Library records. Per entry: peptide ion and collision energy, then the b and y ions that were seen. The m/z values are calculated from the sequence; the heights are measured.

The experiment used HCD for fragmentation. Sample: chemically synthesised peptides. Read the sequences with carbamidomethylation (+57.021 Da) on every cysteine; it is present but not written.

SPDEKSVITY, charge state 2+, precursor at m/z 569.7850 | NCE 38
mass 182.081, int 100, annotation y1
mass 185.092, int 20, annotation b2
mass 283.129, int 76, annotation y2
mass 300.119, int 24, annotation b3
mass 429.162, int 32, annotation b4
mass 557.257, int 24, annotation b5
mass 644.289, int 23, annotation b6
mass 710.408, int 1, annotation y6
mass 743.357, int 21, annotation b7
mass 839.451, int 2, annotation y7
mass 856.441, int 7, annotation b8
mass 957.489, int 1, annotation b9

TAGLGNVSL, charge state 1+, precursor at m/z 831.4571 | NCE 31
mass 173.092, int 19, annotation b2
mass 219.134, int 10, annotation y2
mass 230.114, int 88, annotation b3
mass 343.198, int 32, annotation b4
mass 400.219, int 16, annotation b5
mass 514.262, int 47, annotation b6
mass 613.330, int 100, annotation b7
mass 659.372, int 19, annotation y7
mass 700.362, int 9, annotation b8

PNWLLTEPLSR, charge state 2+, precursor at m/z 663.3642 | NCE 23
mass 175.119, int 4, annotation y1
mass 212.103, int 57, annotation b2
mass 262.151, int 4, annotation y2
mass 398.182, int 58, annotation b3
mass 472.288, int 44, annotation y4
mass 511.266, int 55, annotation b4
mass 557.816, int 6, annotation y9^2+
mass 601.330, int 32, annotation y5
mass 614.838, int 4, annotation y10^2+
mass 624.350, int 46, annotation b5
mass 702.378, int 100, annotation y6
mass 725.398, int 14, annotation b6
mass 815.462, int 92, annotation y7
mass 854.441, int 15, annotation b7
mass 928.546, int 42, annotation y8
mass 1064.578, int 1, annotation b9
mass 1114.625, int 37, annotation y9
mass 1151.609, int 2, annotation b10
mass 1228.668, int 6, annotation y10

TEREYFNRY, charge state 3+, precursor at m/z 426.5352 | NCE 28
mass 182.081, int 3, annotation y1
mass 231.098, int 4, annotation b2
mass 258.624, int 3, annotation b4^2+
mass 300.150, int 4, annotation y4^2+
mass 338.182, int 5, annotation y2
mass 340.156, int 2, annotation b5^2+
mass 387.199, int 4, annotation b3
mass 452.225, int 66, annotation y3
mass 516.241, int 20, annotation b4
mass 524.254, int 50, annotation y7^2+
mass 548.762, int 2, annotation b8^2+
mass 588.775, int 100, annotation y8^2+
mass 599.294, int 54, annotation y4
mass 679.305, int 23, annotation b5
mass 762.357, int 6, annotation y5
mass 826.373, int 1, annotation b6
mass 891.400, int 2, annotation y6

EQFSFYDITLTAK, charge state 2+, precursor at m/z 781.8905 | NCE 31
mass 147.113, int 16, annotation y1
mass 218.150, int 20, annotation y2
mass 258.108, int 93, annotation b2
mass 319.198, int 53, annotation y3
mass 405.177, int 13, annotation b3
mass 432.282, int 34, annotation y4
mass 492.209, int 3, annotation b4
mass 533.329, int 61, annotation y5
mass 646.413, int 36, annotation y6
mass 761.440, int 63, annotation y7
mass 924.504, int 100, annotation y8
mass 1071.572, int 51, annotation y9
mass 1158.604, int 67, annotation y10
mass 1305.672, int 61, annotation y11

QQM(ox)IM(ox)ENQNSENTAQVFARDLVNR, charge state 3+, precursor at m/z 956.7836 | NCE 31
mass 175.119, int 41, annotation y1
mass 257.124, int 36, annotation b2
mass 404.160, int 20, annotation b3
mass 495.778, int 16, annotation y8^2+
mass 501.314, int 59, annotation y4
mass 545.312, int 7, annotation y9^2+
mass 609.341, int 16, annotation y10^2+
mass 616.341, int 9, annotation y5
mass 644.860, int 14, annotation y11^2+
mass 695.383, int 9, annotation y12^2+
mass 752.405, int 39, annotation y13^2+
mass 816.926, int 23, annotation y14^2+
mass 860.442, int 45, annotation y15^2+
mass 917.464, int 77, annotation y16^2+
mass 981.493, int 39, annotation y17^2+
mass 1038.515, int 100, annotation y18^2+
mass 1103.036, int 80, annotation y19^2+
mass 1176.553, int 57, annotation y20^2+
mass 1233.095, int 22, annotation y21^2+
mass 1306.613, int 9, annotation y22^2+

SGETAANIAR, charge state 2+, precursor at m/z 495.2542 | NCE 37
mass 145.061, int 47, annotation b2
mass 175.119, int 31, annotation y1
mass 246.156, int 22, annotation y2
mass 274.103, int 25, annotation b3
mass 359.240, int 17, annotation y3
mass 375.151, int 5, annotation b4
mass 446.188, int 2, annotation b5
mass 473.283, int 43, annotation y4
mass 544.320, int 100, annotation y5
mass 615.357, int 86, annotation y6
mass 716.405, int 81, annotation y7
mass 845.448, int 9, annotation y8
mass 902.469, int 4, annotation y9